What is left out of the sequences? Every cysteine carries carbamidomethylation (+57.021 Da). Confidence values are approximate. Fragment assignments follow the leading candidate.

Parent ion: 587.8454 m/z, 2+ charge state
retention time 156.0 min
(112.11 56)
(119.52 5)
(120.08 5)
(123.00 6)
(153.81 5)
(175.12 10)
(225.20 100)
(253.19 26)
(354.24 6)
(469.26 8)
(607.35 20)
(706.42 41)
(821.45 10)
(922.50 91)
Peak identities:
175.12: y1 +R
607.35: y5
706.42: y6 +V
821.45: y7 +D
922.50: y8 +T
253.19: b2 +(+26.02)-IL
354.24: b3 +T
469.26: b4 +D
112.11: a1
225.20: a2
120.08: imm. F
Possible identities:
1. (+26.02)-ILTDVATFLR: more likely than not
Neutral mass: 1173.676 Da

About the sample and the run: Recorded for this sample: organism: microbial mat metagenome (Epsilon- and Gammaproteobacteria); material: filamentous microbial biofilm; setting: shallow-water marine gas vent, about 3 m depth; extract: total protein, Laemmli buffer and urea, in-gel trypsin digest; method: label-free nanoLC-MS/MS, C18, Q Exactive HF, data-dependent acquisition. The digestion used trypsin.